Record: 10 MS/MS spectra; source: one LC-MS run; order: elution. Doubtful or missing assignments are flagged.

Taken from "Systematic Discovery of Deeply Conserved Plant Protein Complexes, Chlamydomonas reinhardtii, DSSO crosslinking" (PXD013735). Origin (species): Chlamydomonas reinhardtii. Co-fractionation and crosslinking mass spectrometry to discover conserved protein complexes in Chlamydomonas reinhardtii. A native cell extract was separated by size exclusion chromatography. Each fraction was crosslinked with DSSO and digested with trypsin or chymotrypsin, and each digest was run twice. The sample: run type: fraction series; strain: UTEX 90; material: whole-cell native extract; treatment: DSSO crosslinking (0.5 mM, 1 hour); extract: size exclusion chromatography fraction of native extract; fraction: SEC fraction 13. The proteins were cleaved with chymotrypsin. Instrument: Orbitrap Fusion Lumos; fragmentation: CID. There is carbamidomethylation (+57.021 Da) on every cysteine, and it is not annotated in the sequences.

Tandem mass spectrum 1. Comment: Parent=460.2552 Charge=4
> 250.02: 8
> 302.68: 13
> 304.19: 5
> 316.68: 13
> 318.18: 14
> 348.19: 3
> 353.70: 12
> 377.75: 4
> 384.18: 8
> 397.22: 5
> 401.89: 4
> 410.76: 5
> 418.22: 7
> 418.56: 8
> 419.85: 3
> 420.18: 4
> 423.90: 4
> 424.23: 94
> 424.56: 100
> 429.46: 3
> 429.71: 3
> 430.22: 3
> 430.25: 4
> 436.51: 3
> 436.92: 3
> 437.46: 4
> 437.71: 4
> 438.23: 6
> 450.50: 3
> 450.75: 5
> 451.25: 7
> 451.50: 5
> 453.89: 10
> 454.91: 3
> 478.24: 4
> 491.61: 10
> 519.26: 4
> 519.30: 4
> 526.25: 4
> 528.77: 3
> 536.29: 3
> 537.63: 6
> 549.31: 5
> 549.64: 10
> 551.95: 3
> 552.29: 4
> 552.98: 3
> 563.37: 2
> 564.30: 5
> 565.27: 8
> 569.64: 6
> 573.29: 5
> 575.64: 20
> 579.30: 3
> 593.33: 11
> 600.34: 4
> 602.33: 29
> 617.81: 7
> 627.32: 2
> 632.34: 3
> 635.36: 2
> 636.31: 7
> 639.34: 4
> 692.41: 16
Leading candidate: INTKKAAKQSELDKTY
Confidence: 0.80
What each peak is:
> 250.02: 8 ?
> 302.68: 13 ?
> 304.19: 5 ?
> 316.68: 13 ?
> 318.18: 14 ?
> 348.19: 3 ?
> 353.70: 12 ?
> 377.75: 4 ?
> 384.18: 8 ?
> 397.22: 5 ?
> 401.89: 4 ?
> 410.76: 5 ?
> 418.22: 7 ?
> 418.56: 8 ?
> 419.85: 3 ?
> 420.18: 4 ?
> 423.90: 4 ?
> 424.23: 94 ?
> 424.56: 100 ?
> 429.46: 3 ?
> 429.71: 3 ?
> 430.22: 3 ?
> 430.25: 4 ?
> 436.51: 3 ?
> 436.92: 3 ?
> 437.46: 4 ?
> 437.71: 4 ?
> 438.23: 6 ?
> 450.50: 3 ?
> 450.75: 5 ?
> 451.25: 7 ?
> 451.50: 5 ?
> 453.89: 10 ?
> 454.91: 3 ?
> 478.24: 4 ?
> 491.61: 10 ?
> 519.26: 4 ?
> 519.30: 4 b14^3
> 526.25: 4 y4
> 528.77: 3 ?
> 536.29: 3 ?
> 537.63: 6 y14^3
> 549.31: 5 ?
> 549.64: 10 ?
> 551.95: 3 ?
> 552.29: 4 ?
> 552.98: 3 b15^3
> 563.37: 2 ?
> 564.30: 5 ?
> 565.27: 8 ?
> 569.64: 6 ?
> 573.29: 5 ?
> 575.64: 20 y15^3
> 579.30: 3 ?
> 593.33: 11 ?
> 600.34: 4 b11^2
> 602.33: 29 ?
> 617.81: 7 ?
> 627.32: 2 y11^2
> 632.34: 3 ?
> 635.36: 2 ?
> 636.31: 7 ?
> 639.34: 4 y5
> 692.41: 16 ?

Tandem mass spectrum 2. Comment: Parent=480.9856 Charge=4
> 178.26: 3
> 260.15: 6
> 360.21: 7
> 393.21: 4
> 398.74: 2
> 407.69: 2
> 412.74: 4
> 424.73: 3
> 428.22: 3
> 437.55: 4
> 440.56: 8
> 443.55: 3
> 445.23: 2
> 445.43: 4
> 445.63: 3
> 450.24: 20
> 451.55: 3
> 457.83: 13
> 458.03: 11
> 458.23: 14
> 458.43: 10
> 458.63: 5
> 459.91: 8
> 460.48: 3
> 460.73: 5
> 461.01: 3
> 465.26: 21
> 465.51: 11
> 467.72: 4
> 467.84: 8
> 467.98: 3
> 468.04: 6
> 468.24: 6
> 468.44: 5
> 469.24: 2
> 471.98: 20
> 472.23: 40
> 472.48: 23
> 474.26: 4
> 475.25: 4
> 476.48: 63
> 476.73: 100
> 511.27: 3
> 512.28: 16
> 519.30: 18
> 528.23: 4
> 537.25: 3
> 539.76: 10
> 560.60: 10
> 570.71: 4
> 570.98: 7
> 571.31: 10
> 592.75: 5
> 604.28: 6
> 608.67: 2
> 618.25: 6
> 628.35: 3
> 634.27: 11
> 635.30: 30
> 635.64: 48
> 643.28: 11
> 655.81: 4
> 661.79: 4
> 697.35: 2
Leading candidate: QLAKGTDEDDETVPKKM[Oxidation]
Confidence: 0.90
What each peak is:
> 178.26: 3 ?
> 260.15: 6 y4^2
> 360.21: 7 y6^2
> 393.21: 4 ?
> 398.74: 2 ?
> 407.69: 2 ?
> 412.74: 4 ?
> 424.73: 3 y7^2
> 428.22: 3 ?
> 437.55: 4 ?
> 440.56: 8 ?
> 443.55: 3 ?
> 445.23: 2 ?
> 445.43: 4 ?
> 445.63: 3 ?
> 450.24: 20 ?
> 451.55: 3 ?
> 457.83: 13 ?
> 458.03: 11 ?
> 458.23: 14 ?
> 458.43: 10 ?
> 458.63: 5 ?
> 459.91: 8 ?
> 460.48: 3 ?
> 460.73: 5 ?
> 461.01: 3 ?
> 465.26: 21 ?
> 465.51: 11 ?
> 467.72: 4 ?
> 467.84: 8 ?
> 467.98: 3 ?
> 468.04: 6 ?
> 468.24: 6 ?
> 468.44: 5 ?
> 469.24: 2 ?
> 471.98: 20 ?
> 472.23: 40 ?
> 472.48: 23 ?
> 474.26: 4 ?
> 475.25: 4 ?
> 476.48: 63 parent-H2O^4
> 476.73: 100 parent-NH3^4
> 511.27: 3 ?
> 512.28: 16 ?
> 519.30: 18 y4
> 528.23: 4 b10-H2O^2
> 537.25: 3 ?
> 539.76: 10 y9^2
> 560.60: 10 y15^3
> 570.71: 4 ?
> 570.98: 7 ?
> 571.31: 10 ?
> 592.75: 5 b11-H2O^2
> 604.28: 6 y10^2
> 608.67: 2 ?
> 618.25: 6 ?
> 628.35: 3 ?
> 634.27: 11 ?
> 635.30: 30 ?
> 635.64: 48 ?
> 643.28: 11 b12-H2O^2
> 655.81: 4 ?
> 661.79: 4 y11^2
> 697.35: 2 b7-NH3

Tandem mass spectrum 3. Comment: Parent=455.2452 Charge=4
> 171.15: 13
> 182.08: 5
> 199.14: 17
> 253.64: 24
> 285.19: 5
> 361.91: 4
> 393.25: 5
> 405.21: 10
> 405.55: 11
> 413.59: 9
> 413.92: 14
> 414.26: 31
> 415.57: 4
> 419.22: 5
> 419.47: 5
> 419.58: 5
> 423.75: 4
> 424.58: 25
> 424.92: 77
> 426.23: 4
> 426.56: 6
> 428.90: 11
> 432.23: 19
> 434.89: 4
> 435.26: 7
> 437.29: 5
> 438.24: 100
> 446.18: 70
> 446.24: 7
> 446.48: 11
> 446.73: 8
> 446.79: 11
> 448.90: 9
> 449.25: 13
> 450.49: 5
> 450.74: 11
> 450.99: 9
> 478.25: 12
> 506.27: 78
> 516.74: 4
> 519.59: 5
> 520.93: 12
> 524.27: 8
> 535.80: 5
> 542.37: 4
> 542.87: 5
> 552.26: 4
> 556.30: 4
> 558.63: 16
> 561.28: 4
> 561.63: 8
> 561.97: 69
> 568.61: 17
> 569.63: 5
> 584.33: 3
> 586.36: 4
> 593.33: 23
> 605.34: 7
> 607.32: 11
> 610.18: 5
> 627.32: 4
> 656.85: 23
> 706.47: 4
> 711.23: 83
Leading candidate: RARIKEDDTQVPARY
Confidence: 0.90
What each peak is:
> 171.15: 13 ?
> 182.08: 5 y1
> 199.14: 17 ?
> 253.64: 24 y4^2
> 285.19: 5 ?
> 361.91: 4 ?
> 393.25: 5 ?
> 405.21: 10 b10^3
> 405.55: 11 b10^3 isotope
> 413.59: 9 ?
> 413.92: 14 ?
> 414.26: 31 ?
> 415.57: 4 ?
> 419.22: 5 ?
> 419.47: 5 ?
> 419.58: 5 ?
> 423.75: 4 ?
> 424.58: 25 ?
> 424.92: 77 ?
> 426.23: 4 internal TQVP
> 426.56: 6 ?
> 428.90: 11 ?
> 432.23: 19 ?
> 434.89: 4 ?
> 435.26: 7 ?
> 437.29: 5 ?
> 438.24: 100 b11^3
> 446.18: 70 ?
> 446.24: 7 ?
> 446.48: 11 ?
> 446.73: 8 ?
> 446.79: 11 ?
> 448.90: 9 ?
> 449.25: 13 ?
> 450.49: 5 ?
> 450.74: 11 parent-H2O^4
> 450.99: 9 parent-NH3^4
> 478.25: 12 ?
> 506.27: 78 y4
> 516.74: 4 ?
> 519.59: 5 ?
> 520.93: 12 ?
> 524.27: 8 ?
> 535.80: 5 ?
> 542.37: 4 ?
> 542.87: 5 ?
> 552.26: 4 ?
> 556.30: 4 ?
> 558.63: 16 ?
> 561.28: 4 ?
> 561.63: 8 ?
> 561.97: 69 ?
> 568.61: 17 ?
> 569.63: 5 ?
> 584.33: 3 ?
> 586.36: 4 ?
> 593.33: 23 ?
> 605.34: 7 y5
> 607.32: 11 b10^2
> 610.18: 5 ?
> 627.32: 4 ?
> 656.85: 23 b11^2
> 706.47: 4 ?
> 711.23: 83 ?

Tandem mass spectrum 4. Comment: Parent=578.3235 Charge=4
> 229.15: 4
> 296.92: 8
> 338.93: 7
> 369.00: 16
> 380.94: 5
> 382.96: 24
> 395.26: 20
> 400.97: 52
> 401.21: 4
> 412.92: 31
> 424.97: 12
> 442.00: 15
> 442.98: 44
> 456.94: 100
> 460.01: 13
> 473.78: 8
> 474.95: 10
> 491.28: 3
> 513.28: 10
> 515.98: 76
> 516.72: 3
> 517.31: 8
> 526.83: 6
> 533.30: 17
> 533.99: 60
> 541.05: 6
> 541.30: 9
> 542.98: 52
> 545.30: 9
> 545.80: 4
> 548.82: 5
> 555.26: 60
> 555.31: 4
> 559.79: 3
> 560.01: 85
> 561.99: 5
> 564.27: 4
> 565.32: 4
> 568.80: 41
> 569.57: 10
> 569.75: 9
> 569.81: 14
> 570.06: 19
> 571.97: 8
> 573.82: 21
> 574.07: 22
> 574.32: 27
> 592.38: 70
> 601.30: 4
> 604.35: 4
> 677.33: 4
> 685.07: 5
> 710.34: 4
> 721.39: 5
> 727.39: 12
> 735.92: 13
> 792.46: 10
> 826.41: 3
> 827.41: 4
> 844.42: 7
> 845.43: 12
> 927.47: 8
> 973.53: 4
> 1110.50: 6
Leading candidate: QENKVQIGDDPKVKRSVEKL
Confidence: 0.60
What each peak is:
> 229.15: 4 ?
> 296.92: 8 ?
> 338.93: 7 ?
> 369.00: 16 ?
> 380.94: 5 ?
> 382.96: 24 ?
> 395.26: 20 y10^3
> 400.97: 52 ?
> 401.21: 4 ?
> 412.92: 31 ?
> 424.97: 12 ?
> 442.00: 15 ?
> 442.98: 44 ?
> 456.94: 100 ?
> 460.01: 13 ?
> 473.78: 8 ?
> 474.95: 10 ?
> 491.28: 3 ?
> 513.28: 10 ?
> 515.98: 76 ?
> 516.72: 3 ?
> 517.31: 8 ?
> 526.83: 6 ?
> 533.30: 17 ?
> 533.99: 60 ?
> 541.05: 6 ?
> 541.30: 9 ?
> 542.98: 52 ?
> 545.30: 9 ?
> 545.80: 4 ?
> 548.82: 5 ?
> 555.26: 60 b10-H2O^2
> 555.31: 4 ?
> 559.79: 3 ?
> 560.01: 85 ?
> 561.99: 5 ?
> 564.27: 4 b10^2
> 565.32: 4 ?
> 568.80: 41 ?
> 569.57: 10 ?
> 569.75: 9 ?
> 569.81: 14 ?
> 570.06: 19 ?
> 571.97: 8 ?
> 573.82: 21 parent-H2O^4
> 574.07: 22 parent-NH3^4
> 574.32: 27 parent-NH3^4 isotope
> 592.38: 70 y10^2
> 601.30: 4 ?
> 604.35: 4 y16^3
> 677.33: 4 ?
> 685.07: 5 y18^3
> 710.34: 4 b6-NH3
> 721.39: 5 ?
> 727.39: 12 ?
> 735.92: 13 y13^2
> 792.46: 10 y14^2
> 826.41: 3 ?
> 827.41: 4 ?
> 844.42: 7 ?
> 845.43: 12 ?
> 927.47: 8 ?
> 973.53: 4 ?
> 1110.50: 6 b10-NH3

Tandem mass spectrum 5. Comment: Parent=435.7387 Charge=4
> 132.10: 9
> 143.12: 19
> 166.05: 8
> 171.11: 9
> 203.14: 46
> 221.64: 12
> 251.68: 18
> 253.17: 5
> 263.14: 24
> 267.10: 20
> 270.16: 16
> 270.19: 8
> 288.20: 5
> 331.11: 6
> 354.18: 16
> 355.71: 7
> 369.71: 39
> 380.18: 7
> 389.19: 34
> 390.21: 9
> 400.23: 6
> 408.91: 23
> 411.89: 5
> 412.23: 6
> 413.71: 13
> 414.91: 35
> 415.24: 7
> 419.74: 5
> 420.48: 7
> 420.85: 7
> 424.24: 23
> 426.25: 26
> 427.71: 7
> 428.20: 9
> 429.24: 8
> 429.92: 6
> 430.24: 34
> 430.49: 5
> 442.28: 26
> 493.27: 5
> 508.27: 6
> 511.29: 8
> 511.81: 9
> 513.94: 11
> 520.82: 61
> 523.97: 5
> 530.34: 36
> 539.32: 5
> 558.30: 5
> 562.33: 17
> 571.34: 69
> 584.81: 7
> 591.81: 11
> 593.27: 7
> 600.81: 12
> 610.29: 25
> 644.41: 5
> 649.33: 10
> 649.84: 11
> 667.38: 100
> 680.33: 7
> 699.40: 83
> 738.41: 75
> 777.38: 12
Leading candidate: AKPLEPKWAM[Oxidation]EPGRL at M+1
Confidence: 0.90
What each peak is:
> 132.10: 9 y1
> 143.12: 19 ?
> 166.05: 8 ?
> 171.11: 9 ?
> 203.14: 46 ?
> 221.64: 12 y4^2
> 251.68: 18 ?
> 253.17: 5 ?
> 263.14: 24 ?
> 267.10: 20 ?
> 270.16: 16 b5^2
> 270.19: 8 y2-H2O
> 288.20: 5 y2
> 331.11: 6 ?
> 354.18: 16 ?
> 355.71: 7 ?
> 369.71: 39 ?
> 380.18: 7 ?
> 389.19: 34 ?
> 390.21: 9 b10^3
> 400.23: 6 ?
> 408.91: 23 ?
> 411.89: 5 ?
> 412.23: 6 ?
> 413.71: 13 ?
> 414.91: 35 ?
> 415.24: 7 ?
> 419.74: 5 ?
> 420.48: 7 ?
> 420.85: 7 ?
> 424.24: 23 ?
> 426.25: 26 ?
> 427.71: 7 ?
> 428.20: 9 ?
> 429.24: 8 ?
> 429.92: 6 ?
> 430.24: 34 ?
> 430.49: 5 ?
> 442.28: 26 y4
> 493.27: 5 ?
> 508.27: 6 ?
> 511.29: 8 b9^2
> 511.81: 9 ?
> 513.94: 11 y13^3
> 520.82: 61 ?
> 523.97: 5 ?
> 530.34: 36 ?
> 539.32: 5 b5
> 558.30: 5 ?
> 562.33: 17 ?
> 571.34: 69 ?
> 584.81: 7 b10^2
> 591.81: 11 y10-H2O^2
> 593.27: 7 ?
> 600.81: 12 y10^2
> 610.29: 25 ?
> 644.41: 5 ?
> 649.33: 10 b11^2
> 649.84: 11 b11^2 isotope
> 667.38: 100 ?
> 680.33: 7 ?
> 699.40: 83 ?
> 738.41: 75 ?
> 777.38: 12 ?

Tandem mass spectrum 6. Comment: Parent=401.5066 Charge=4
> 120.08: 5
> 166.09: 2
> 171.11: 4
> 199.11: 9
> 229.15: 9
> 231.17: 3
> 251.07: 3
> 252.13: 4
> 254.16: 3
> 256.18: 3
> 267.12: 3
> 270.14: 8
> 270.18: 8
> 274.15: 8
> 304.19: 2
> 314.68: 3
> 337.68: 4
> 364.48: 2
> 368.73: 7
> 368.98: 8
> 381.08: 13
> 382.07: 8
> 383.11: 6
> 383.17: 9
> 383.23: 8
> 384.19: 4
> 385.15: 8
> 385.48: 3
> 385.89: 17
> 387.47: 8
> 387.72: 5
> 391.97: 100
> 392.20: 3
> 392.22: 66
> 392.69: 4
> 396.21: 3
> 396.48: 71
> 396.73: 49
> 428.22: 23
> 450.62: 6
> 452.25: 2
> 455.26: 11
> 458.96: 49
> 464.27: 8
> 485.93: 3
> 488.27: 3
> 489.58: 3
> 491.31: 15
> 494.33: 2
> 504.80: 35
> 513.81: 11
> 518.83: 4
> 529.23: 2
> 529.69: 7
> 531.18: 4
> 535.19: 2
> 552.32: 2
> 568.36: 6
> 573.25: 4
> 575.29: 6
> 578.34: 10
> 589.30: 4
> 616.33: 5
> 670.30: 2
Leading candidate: unassigned

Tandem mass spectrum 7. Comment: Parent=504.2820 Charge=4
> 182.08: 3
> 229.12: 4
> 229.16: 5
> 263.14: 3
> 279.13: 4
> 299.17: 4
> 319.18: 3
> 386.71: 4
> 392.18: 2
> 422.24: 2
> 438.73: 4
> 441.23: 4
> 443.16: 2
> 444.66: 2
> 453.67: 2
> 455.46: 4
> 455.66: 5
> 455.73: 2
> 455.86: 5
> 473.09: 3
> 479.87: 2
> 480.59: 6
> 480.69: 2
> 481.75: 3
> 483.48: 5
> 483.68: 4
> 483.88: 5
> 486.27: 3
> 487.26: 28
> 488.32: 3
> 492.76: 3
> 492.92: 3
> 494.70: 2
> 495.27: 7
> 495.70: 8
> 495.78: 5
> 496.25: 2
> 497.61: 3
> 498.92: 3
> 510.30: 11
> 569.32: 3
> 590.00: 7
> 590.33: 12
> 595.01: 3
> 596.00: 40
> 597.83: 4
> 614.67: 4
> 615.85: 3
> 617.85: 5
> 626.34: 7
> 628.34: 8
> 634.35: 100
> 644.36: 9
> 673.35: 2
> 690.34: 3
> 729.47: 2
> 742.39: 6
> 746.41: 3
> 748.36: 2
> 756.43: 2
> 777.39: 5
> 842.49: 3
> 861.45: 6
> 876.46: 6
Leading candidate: IDQEIKTGEQPRIRALF
Confidence: 0.50
What each peak is:
> 182.08: 3 ?
> 229.12: 4 b2
> 229.16: 5 ?
> 263.14: 3 ?
> 279.13: 4 ?
> 299.17: 4 ?
> 319.18: 3 ?
> 386.71: 4 ?
> 392.18: 2 ?
> 422.24: 2 ?
> 438.73: 4 ?
> 441.23: 4 ?
> 443.16: 2 ?
> 444.66: 2 ?
> 453.67: 2 ?
> 455.46: 4 ?
> 455.66: 5 ?
> 455.73: 2 ?
> 455.86: 5 ?
> 473.09: 3 ?
> 479.87: 2 ?
> 480.59: 6 ?
> 480.69: 2 ?
> 481.75: 3 ?
> 483.48: 5 ?
> 483.68: 4 ?
> 483.88: 5 ?
> 486.27: 3 ?
> 487.26: 28 ?
> 488.32: 3 ?
> 492.76: 3 ?
> 492.92: 3 ?
> 494.70: 2 ?
> 495.27: 7 ?
> 495.70: 8 ?
> 495.78: 5 ?
> 496.25: 2 ?
> 497.61: 3 ?
> 498.92: 3 ?
> 510.30: 11 y13^3
> 569.32: 3 ?
> 590.00: 7 ?
> 590.33: 12 ?
> 595.01: 3 ?
> 596.00: 40 y15^3
> 597.83: 4 ?
> 614.67: 4 ?
> 615.85: 3 ?
> 617.85: 5 ?
> 626.34: 7 ?
> 628.34: 8 ?
> 634.35: 100 y16^3
> 644.36: 9 y11^2
> 673.35: 2 ?
> 690.34: 3 ?
> 729.47: 2 ?
> 742.39: 6 ?
> 746.41: 3 ?
> 748.36: 2 ?
> 756.43: 2 y13-NH3^2
> 777.39: 5 ?
> 842.49: 3 ?
> 861.45: 6 ?
> 876.46: 6 ?

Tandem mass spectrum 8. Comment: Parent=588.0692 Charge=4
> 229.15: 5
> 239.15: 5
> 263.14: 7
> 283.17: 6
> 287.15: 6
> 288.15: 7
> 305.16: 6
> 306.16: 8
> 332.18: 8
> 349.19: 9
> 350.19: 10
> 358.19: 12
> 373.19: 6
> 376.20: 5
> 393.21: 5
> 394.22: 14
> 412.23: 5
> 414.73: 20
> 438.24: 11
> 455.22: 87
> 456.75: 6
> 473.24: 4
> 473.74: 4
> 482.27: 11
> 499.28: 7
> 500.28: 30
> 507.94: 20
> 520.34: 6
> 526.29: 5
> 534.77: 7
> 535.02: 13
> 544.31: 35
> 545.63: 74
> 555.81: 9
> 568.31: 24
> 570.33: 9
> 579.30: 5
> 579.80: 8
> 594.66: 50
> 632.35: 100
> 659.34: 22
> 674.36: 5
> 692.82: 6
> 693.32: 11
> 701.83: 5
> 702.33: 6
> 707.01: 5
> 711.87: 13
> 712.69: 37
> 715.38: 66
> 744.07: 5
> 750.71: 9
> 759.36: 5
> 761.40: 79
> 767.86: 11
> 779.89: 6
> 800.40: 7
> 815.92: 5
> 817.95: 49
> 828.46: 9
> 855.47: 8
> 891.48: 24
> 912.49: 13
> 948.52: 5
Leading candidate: AGRVEQGVVKPGDEVIFLPTHT
Confidence: 0.90
What each peak is:
> 229.15: 5 ?
> 239.15: 5 ?
> 263.14: 7 ?
> 283.17: 6 internal KPG
> 287.15: 6 ?
> 288.15: 7 ?
> 305.16: 6 ?
> 306.16: 8 ?
> 332.18: 8 ?
> 349.19: 9 y6-H2O^2
> 350.19: 10 ?
> 358.19: 12 y6^2
> 373.19: 6 ?
> 376.20: 5 ?
> 393.21: 5 ?
> 394.22: 14 ?
> 412.23: 5 ?
> 414.73: 20 y7^2
> 438.24: 11 ?
> 455.22: 87 y4
> 456.75: 6 ?
> 473.24: 4 ?
> 473.74: 4 ?
> 482.27: 11 ?
> 499.28: 7 ?
> 500.28: 30 ?
> 507.94: 20 b15^3
> 520.34: 6 ?
> 526.29: 5 ?
> 534.77: 7 ?
> 535.02: 13 ?
> 544.31: 35 ?
> 545.63: 74 b16^3
> 555.81: 9 ?
> 568.31: 24 y5
> 570.33: 9 ?
> 579.30: 5 ?
> 579.80: 8 ?
> 594.66: 50 b17^3
> 632.35: 100 b18^3
> 659.34: 22 ?
> 674.36: 5 ?
> 692.82: 6 ?
> 693.32: 11 ?
> 701.83: 5 ?
> 702.33: 6 ?
> 707.01: 5 ?
> 711.87: 13 b14^2
> 712.69: 37 ?
> 715.38: 66 y6
> 744.07: 5 b21^3
> 750.71: 9 ?
> 759.36: 5 ?
> 761.40: 79 b15^2
> 767.86: 11 ?
> 779.89: 6 ?
> 800.40: 7 ?
> 815.92: 5 ?
> 817.95: 49 b16^2
> 828.46: 9 y7
> 855.47: 8 ?
> 891.48: 24 b17^2
> 912.49: 13 ?
> 948.52: 5 ?

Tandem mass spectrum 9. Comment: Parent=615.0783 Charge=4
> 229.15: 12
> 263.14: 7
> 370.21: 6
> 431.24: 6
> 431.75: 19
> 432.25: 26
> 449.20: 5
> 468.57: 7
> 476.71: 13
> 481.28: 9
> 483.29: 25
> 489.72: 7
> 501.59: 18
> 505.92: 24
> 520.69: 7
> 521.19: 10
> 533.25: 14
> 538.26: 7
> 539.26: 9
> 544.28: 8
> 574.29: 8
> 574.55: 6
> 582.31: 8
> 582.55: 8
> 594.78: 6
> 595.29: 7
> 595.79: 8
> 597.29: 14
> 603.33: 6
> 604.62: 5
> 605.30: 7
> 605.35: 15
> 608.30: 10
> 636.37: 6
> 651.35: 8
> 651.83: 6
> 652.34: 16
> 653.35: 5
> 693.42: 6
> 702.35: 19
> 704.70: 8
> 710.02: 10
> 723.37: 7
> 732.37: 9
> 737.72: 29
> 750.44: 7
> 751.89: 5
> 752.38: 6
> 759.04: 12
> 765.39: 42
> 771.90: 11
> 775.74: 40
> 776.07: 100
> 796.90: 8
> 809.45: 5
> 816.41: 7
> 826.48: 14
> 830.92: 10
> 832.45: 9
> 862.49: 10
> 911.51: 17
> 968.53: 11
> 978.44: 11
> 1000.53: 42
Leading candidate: HLEQLEGKAGGPDAVQPRLDVNL at M+1
Confidence: 0.55
What each peak is:
> 229.15: 12 ?
> 263.14: 7 ?
> 370.21: 6 ?
> 431.24: 6 ?
> 431.75: 19 ?
> 432.25: 26 ?
> 449.20: 5 ?
> 468.57: 7 b14^3
> 476.71: 13 ?
> 481.28: 9 ?
> 483.29: 25 ?
> 489.72: 7 ?
> 501.59: 18 b15^3
> 505.92: 24 ?
> 520.69: 7 ?
> 521.19: 10 ?
> 533.25: 14 ?
> 538.26: 7 ?
> 539.26: 9 ?
> 544.28: 8 b16^3
> 574.29: 8 ?
> 574.55: 6 ?
> 582.31: 8 ?
> 582.55: 8 ?
> 594.78: 6 ?
> 595.29: 7 ?
> 595.79: 8 ?
> 597.29: 14 ?
> 603.33: 6 b5-H2O
> 604.62: 5 ?
> 605.30: 7 ?
> 605.35: 15 ?
> 608.30: 10 ?
> 636.37: 6 ?
> 651.35: 8 ?
> 651.83: 6 ?
> 652.34: 16 ?
> 653.35: 5 ?
> 693.42: 6 ?
> 702.35: 19 b14^2
> 704.70: 8 b20^3
> 710.02: 10 ?
> 723.37: 7 ?
> 732.37: 9 b6-H2O
> 737.72: 29 b21^3
> 750.44: 7 ?
> 751.89: 5 b15^2
> 752.38: 6 ?
> 759.04: 12 ?
> 765.39: 42 ?
> 771.90: 11 ?
> 775.74: 40 b22^3
> 776.07: 100 b22^3 isotope
> 796.90: 8 ?
> 809.45: 5 y7-NH3
> 816.41: 7 ?
> 826.48: 14 y7
> 830.92: 10 ?
> 832.45: 9 ?
> 862.49: 10 ?
> 911.51: 17 ?
> 968.53: 11 ?
> 978.44: 11 ?
> 1000.53: 42 ?

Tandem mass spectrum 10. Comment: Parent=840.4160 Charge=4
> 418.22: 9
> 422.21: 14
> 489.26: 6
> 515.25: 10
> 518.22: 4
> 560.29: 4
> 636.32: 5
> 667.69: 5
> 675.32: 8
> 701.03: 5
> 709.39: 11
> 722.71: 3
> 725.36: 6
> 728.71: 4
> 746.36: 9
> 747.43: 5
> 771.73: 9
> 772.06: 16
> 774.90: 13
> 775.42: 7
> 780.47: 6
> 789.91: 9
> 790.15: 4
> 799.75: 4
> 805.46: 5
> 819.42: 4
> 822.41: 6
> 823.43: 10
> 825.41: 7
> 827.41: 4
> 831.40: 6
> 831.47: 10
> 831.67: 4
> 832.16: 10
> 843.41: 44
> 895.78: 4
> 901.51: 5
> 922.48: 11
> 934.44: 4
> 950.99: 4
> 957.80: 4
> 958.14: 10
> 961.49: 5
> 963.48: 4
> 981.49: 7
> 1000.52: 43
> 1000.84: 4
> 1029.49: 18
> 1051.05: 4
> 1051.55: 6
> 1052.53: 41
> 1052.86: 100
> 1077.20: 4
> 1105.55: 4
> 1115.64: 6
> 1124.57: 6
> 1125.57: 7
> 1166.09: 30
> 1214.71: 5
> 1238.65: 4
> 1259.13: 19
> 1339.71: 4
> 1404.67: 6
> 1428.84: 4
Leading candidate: QPGDFTHKDKVFFPAAGSSITPAHPAGDFKW at M+2
Confidence: 0.45
What each peak is:
> 418.22: 9 ?
> 422.21: 14 ?
> 489.26: 6 ?
> 515.25: 10 ?
> 518.22: 4 ?
> 560.29: 4 ?
> 636.32: 5 ?
> 667.69: 5 ?
> 675.32: 8 ?
> 701.03: 5 ?
> 709.39: 11 ?
> 722.71: 3 ?
> 725.36: 6 ?
> 728.71: 4 ?
> 746.36: 9 ?
> 747.43: 5 ?
> 771.73: 9 ?
> 772.06: 16 ?
> 774.90: 13 ?
> 775.42: 7 ?
> 780.47: 6 ?
> 789.91: 9 ?
> 790.15: 4 ?
> 799.75: 4 ?
> 805.46: 5 ?
> 819.42: 4 ?
> 822.41: 6 ?
> 823.43: 10 ?
> 825.41: 7 ?
> 827.41: 4 ?
> 831.40: 6 ?
> 831.47: 10 ?
> 831.67: 4 ?
> 832.16: 10 ?
> 843.41: 44 ?
> 895.78: 4 ?
> 901.51: 5 ?
> 922.48: 11 b17^2
> 934.44: 4 ?
> 950.99: 4 ?
> 957.80: 4 ?
> 958.14: 10 ?
> 961.49: 5 ?
> 963.48: 4 ?
> 981.49: 7 ?
> 1000.52: 43 ?
> 1000.84: 4 ?
> 1029.49: 18 ?
> 1051.05: 4 ?
> 1051.55: 6 b30^3
> 1052.53: 41 y20^2
> 1052.86: 100 ?
> 1077.20: 4 ?
> 1105.55: 4 ?
> 1115.64: 6 ?
> 1124.57: 6 ?
> 1125.57: 7 y10
> 1166.09: 30 ?
> 1214.71: 5 ?
> 1238.65: 4 ?
> 1259.13: 19 ?
> 1339.71: 4 y12
> 1404.67: 6 ?
> 1428.84: 4 ?